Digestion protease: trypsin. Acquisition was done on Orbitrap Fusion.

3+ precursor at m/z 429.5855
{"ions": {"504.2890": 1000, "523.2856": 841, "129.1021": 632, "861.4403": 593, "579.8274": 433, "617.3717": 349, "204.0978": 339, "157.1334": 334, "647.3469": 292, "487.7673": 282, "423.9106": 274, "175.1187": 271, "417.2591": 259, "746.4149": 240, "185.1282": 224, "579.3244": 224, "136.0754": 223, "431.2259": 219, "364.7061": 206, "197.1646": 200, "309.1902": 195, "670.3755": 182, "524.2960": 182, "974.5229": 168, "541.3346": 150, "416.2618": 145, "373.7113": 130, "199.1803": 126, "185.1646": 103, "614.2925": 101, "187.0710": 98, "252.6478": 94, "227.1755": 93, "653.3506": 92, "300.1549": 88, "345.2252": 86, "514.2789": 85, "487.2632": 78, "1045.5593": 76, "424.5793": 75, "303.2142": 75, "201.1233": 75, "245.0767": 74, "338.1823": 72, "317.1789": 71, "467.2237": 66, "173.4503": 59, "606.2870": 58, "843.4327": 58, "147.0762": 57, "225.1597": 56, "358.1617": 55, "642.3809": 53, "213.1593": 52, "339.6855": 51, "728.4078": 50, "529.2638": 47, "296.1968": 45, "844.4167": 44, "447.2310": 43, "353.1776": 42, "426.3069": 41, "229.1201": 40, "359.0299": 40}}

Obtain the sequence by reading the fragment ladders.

Precursor m/z 429.5855, charge 3+, neutral mass 1285.735 Da.

For the y series, read from the C-terminus and start from water plus a proton (19.018):
y1 175.1187: +156.1009 = R
y2 303.2142: +128.0955 = K
y3 417.2591: +114.0449 = N
y4 504.2890: +87.0299 = S
y5 617.3717: +113.0827 = L/I
y6 746.4149: +129.0432 = E
y7 861.4403: +115.0254 = D
y8 974.5229: +113.0826 = L/I
y9 1045.5593: +71.0364 = A
From the last y ion up to MH+: 241.18 = perhaps K + L/I (order unknown)

b series, N-terminal residue first, counted from a proton (1.007):
b? 426.3069: +425.2996 = a stretch that the mass alone does not identify
b? 541.3346: +115.0277 = D
b? 670.3755: +129.0409 = E

So far the sequence reads (241.18 Da)ALDELSNKR, with masses in place of the unread parts. L stands for leucine or isoleucine, which have the same mass.

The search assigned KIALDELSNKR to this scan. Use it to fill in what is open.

Gap 241.18 -> KI (241.179)
Total: 1285.735 Da calculated, 1285.735 Da from the precursor.

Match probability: 0.99
Peak labels:
m/z 504.2890: y(4)
m/z 523.2856: y(9)++
m/z 861.4403: y(7)
m/z 579.8274: y(10)++
m/z 617.3717: y(5)
m/z 157.1334: IA-CO internal
m/z 487.7673: y(8)++
m/z 423.9106: prec-NH3+++
m/z 175.1187: y(1)
m/z 417.2591: y(3)
m/z 746.4149: y(6)
m/z 185.1282: IA internal
m/z 431.2259: y(7)++
m/z 364.7061: y(6)-H2O++
m/z 309.1902: y(5)++
m/z 670.3755: b(6)
m/z 974.5229: y(8)
m/z 541.3346: b(5)
m/z 373.7113: y(6)++
m/z 252.6478: y(4)++
m/z 653.3506: b(6)-NH3
m/z 300.1549: ALD internal
m/z 514.2789: y(9)-H2O++
m/z 487.2632: y(4)-NH3
m/z 1045.5593: y(9)
m/z 303.2142: y(2)
m/z 201.1233: LS internal
m/z 245.0767: DE internal
m/z 843.4327: y(7)-H2O
m/z 225.1597: b(2)-NH3
m/z 358.1617: LDE internal
m/z 642.3809: a(6)
m/z 728.4078: y(6)-H2O
m/z 296.1968: b(3)-NH3
m/z 844.4167: y(7)-NH3
m/z 426.3069: b(4)
m/z 229.1201: LD internal
Likely co-fragmented peptide: ADKQYVYAVAR, 3+, precursor 428.56. Ions: b(2) 187.0710, y(3) 345.2252, y(4) 416.2618, y(5) 579.3244, b(5) 606.2870